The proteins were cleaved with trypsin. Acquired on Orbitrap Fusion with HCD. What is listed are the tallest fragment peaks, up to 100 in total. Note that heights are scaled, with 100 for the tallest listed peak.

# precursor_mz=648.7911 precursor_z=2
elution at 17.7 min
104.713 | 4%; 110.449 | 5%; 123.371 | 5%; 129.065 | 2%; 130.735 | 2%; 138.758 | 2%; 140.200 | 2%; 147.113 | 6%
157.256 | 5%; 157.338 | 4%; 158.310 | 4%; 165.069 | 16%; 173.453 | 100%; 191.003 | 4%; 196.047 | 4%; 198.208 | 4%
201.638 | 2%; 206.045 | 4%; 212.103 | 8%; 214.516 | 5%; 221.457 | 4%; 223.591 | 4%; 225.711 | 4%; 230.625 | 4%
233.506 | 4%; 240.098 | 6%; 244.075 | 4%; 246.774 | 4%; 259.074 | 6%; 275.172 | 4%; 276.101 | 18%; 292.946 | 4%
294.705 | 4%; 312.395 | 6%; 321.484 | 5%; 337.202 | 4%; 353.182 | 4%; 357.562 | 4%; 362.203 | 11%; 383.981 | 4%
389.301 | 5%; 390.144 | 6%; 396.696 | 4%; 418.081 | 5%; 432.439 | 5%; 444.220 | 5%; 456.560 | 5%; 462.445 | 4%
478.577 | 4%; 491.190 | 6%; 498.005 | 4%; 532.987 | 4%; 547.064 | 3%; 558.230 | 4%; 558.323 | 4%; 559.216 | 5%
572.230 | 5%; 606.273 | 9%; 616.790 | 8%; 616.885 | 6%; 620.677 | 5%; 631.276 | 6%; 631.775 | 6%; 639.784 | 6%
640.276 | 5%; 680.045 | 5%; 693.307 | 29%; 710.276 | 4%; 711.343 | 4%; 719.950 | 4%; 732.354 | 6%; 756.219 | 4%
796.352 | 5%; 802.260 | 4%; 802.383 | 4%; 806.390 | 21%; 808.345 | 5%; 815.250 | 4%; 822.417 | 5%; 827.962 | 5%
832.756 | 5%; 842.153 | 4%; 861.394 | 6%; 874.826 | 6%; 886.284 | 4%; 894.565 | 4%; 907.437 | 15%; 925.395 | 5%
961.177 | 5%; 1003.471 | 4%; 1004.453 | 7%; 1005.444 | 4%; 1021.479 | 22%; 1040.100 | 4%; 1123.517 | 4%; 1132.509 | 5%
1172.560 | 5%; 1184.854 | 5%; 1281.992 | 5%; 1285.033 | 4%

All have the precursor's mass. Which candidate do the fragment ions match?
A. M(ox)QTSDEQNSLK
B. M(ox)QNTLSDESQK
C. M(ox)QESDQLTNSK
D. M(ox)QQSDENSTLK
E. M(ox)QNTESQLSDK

Answer: B (M(ox)QNTLSDESQK).

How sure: 0.99
Identified fragments: {"y1": 147.113, "b2-CH4SO": 212.103, "b2-NH3": 259.074, "y2": 275.172, "b2": 276.101, "y3": 362.203, "b3": 390.144, "b4": 491.190, "y5": 606.273, "precursor-CH4SO++": 616.790, "precursor-H2O++": 639.784, "precursor-NH3++": 640.276, "y6": 693.307, "y7": 806.390, "y8": 907.437, "y9-H2O": 1003.471, "y9-NH3": 1004.453, "y9": 1021.479, "y10-NH3": 1132.509}